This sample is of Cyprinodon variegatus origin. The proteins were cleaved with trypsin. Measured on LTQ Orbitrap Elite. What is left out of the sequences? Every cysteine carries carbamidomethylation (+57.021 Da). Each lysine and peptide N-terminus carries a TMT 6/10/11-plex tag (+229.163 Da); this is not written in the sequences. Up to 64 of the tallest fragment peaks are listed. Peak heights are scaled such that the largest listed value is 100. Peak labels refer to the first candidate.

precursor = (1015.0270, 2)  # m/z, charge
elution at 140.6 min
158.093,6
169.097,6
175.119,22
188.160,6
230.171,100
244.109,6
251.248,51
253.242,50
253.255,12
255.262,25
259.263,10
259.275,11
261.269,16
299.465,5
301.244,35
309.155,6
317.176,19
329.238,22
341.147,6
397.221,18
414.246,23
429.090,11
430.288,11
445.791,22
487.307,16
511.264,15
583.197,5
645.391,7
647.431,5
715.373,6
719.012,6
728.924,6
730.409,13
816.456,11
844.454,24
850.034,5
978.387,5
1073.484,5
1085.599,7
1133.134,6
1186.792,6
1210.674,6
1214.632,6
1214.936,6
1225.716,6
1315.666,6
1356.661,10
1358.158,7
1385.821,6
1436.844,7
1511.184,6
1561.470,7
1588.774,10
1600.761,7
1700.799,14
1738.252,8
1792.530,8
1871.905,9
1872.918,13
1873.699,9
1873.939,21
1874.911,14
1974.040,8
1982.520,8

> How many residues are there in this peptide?
Residues: 16.

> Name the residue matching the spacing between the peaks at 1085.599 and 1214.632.
Taking the difference yields 129.033, in agreement with glutamate (E), residue mass 129.043.

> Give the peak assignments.
* 158.093 = y_1-NH3
* 175.119 = y_1
* 230.171 = intact tag
* 301.244 = a_1
* 329.238 = b_1
* 397.221 = y_4-NH3
* 414.246 = y_4
* 430.288 = b_2
* 487.307 = b_3
* 511.264 = y_5-NH3
* 730.409 = b_5
* 816.456 = a_6
* 844.454 = b_6
* 1085.599 = b_8
* 1214.632 = b_9
* 1315.666 = b_10
* 1356.661 = y_12
* 1700.799 = y_15

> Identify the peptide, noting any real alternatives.
VTGWGNLQETWNPAAR
Confidence: 99%

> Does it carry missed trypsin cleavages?
Missed sites: 0.

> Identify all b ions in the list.
b1, b2, b3, b5, b6, b8, b9 and b10.

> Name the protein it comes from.
Prothrombin (A0A3Q2CDX6), residues 497 to 512; number of other genes with the same peptide: 1.